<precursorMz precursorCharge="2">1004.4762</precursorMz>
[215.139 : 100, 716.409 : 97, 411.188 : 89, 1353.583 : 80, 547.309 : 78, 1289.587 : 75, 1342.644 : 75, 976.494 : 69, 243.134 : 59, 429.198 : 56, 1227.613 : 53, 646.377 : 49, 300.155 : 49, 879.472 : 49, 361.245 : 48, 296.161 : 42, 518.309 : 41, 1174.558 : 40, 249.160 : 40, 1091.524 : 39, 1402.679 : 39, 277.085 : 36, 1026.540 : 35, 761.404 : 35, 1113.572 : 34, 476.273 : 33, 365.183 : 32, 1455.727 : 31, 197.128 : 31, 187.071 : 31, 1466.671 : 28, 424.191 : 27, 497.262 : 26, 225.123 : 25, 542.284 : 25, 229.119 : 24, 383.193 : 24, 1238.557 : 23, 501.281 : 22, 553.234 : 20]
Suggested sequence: YLM[+15.9949]EIDNSFYPTPVFR
Certainty: very strong, 99%
Modified residues: oxidation on M3 | Theoretical neutral mass: 2006.9448 Da | Precursor error: -3.5 ppm | Explained intensity: 31% | Bond coverage: 9 of 15 | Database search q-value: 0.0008 | From protein: arsenite-transporting ATPase (CT0348, Q8KFH8) | Residues: 279-294 | Protein's organism: Chlorobaculum tepidum | Stretches of unproven order: Y1-M3, P11-T12, P13-R16
Fragment matches:
518.309: y4
716.409: y6
879.472: y7
1026.540: y8
1113.572: y9
1227.613: y10
1342.644: y11
1455.727: y12
424.191: b3
553.234: b4
501.281: y4-NH3
249.160: a2
296.161: internal PTP

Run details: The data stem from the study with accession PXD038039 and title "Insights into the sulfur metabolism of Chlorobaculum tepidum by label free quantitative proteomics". Species: Chlorobaculum tepidum TLS. Recorded for this sample: material: extracellular sulfur globules; time: 40 hours post incubation. For digestion, trypsin was used. Method used for fragmentation: HCD.